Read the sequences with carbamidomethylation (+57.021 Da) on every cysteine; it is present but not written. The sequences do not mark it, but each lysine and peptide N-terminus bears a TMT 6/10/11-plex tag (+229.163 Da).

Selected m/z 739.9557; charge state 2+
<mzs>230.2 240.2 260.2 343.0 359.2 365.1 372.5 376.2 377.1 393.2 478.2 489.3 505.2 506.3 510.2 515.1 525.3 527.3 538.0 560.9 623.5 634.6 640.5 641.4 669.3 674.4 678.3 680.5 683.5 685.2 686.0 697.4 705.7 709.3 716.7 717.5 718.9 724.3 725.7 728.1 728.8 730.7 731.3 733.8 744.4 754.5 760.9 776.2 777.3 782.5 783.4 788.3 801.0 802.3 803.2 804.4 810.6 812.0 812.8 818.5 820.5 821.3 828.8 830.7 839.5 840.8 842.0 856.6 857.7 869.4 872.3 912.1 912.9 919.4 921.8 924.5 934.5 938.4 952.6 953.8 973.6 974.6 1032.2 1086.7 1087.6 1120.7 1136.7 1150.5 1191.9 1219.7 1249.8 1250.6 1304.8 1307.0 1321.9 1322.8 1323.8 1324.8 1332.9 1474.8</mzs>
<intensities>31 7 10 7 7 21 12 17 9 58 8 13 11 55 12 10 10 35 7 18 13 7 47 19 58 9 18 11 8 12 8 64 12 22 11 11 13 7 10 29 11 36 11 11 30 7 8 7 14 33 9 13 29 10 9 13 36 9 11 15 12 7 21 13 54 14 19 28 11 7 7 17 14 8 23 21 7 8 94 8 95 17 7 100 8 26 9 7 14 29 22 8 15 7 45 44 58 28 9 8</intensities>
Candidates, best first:
* YIYLGLPAALR (confidence 0.90)
Mass error: +7.3 ppm
Matched intensity: 44%
Protein match: Solute carrier organic anion transporter family member 1A2 (SLCO1A2, P46721)
Location: 599-609
Species: Homo sapiens
Precursor neutral mass: 1477.897 Da
Interpreted peaks: y10 = 1086.7; y9 = 973.6; b6 = 952.6; y7 = 697.4; b1 = 393.2; b3 = 669.3; b2 = 506.3; b5 = 839.5; y6 = 640.5; y8 = 810.6; precursor-H2O 2+ = 730.7; y5 = 527.3; b4 = 782.5; b8 = 1120.7; y9 isotope = 974.6; b10 = 1304.8; b9 = 1191.9; y6-NH3 = 623.5; b4 isotope = 783.4; y10 isotope = 1087.6; b6 isotope = 953.8; y3 = 359.2; b6-H2O = 934.5; a4 = 754.5

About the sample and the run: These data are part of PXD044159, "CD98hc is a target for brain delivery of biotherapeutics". The material is from Homo sapiens. Proteolysis: trypsin. How were the spectra acquired? On Orbitrap Fusion, using CID. MS2 resolution: low (0.5 m/z tolerance).